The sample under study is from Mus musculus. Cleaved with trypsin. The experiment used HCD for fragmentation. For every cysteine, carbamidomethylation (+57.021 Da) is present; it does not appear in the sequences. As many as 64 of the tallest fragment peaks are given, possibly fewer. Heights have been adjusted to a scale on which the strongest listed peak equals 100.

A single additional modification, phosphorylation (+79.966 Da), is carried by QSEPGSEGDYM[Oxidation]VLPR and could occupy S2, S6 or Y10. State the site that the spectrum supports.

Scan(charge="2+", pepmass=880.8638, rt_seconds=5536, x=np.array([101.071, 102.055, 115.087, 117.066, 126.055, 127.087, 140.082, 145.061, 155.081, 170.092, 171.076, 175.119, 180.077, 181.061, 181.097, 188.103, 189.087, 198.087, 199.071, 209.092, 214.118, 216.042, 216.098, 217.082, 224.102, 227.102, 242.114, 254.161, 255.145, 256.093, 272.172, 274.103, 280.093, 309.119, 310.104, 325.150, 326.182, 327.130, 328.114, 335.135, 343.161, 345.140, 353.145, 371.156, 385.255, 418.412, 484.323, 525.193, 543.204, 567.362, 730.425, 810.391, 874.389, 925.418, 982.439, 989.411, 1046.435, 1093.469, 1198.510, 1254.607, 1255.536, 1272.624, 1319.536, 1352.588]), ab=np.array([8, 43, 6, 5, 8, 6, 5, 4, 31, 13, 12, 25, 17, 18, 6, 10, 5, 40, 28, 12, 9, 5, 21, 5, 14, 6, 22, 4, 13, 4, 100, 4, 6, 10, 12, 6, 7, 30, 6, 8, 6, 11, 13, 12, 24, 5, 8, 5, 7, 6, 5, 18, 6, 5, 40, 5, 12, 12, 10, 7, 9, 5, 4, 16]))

Y10 bears the modification, and the peptide is QSEPGSEGDY[Phospho]M[Oxidation]VLPR. The evidence from y6 at 874.389, y7 at 989.411 and y8 at 1046.435 fits Y10 and not S6. With the modification on Y10 there is a fit to b2 at 216.098, b3 at 345.140 and y8 at 1046.435; with it on S2 there is not.

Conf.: 99%
Peaks accounted for:
- y1, 175.119
- y2, 272.172
- y3, 385.255
- y4, 484.323
- y6, 874.389
- y7, 989.411
- y8, 1046.435
- y11, 1319.536
- b2, 216.098
- b3, 345.140
- y2-H2O, 254.161
- y2-NH3, 255.145
- y5-CH4SO, 567.362
- y6-CH4SO, 810.391
- y7-CH4SO, 925.418
- y8-CH4SO, 982.439
- y10-CH4SO, 1198.510
- y11-CH4SO, 1255.536
- y12-CH4SO, 1352.588
- b2-H2O, 198.087
- b2-NH3, 199.071
- b3-H2O, 327.130
- b3-NH3, 328.114
- a1, 101.071
- a2, 188.103
- internal-GS-CO, 117.066
- internal-PG-CO, 127.087
- internal-GS, 145.061
- internal-PG, 155.081
- internal-SE-CO, 189.087
- internal-EP-H2O, 209.092
- internal-SE, 217.082
- internal-PGS-H2O, 224.102
- internal-EP, 227.102
- internal-PGS, 242.114
- internal-GSE-H2O, 256.093
- internal-GSE, 274.103
- internal-SEPG, 371.156
- internal-PGSEGD, 543.204
- immonium E, 102.055
- immonium Y(ph), 216.042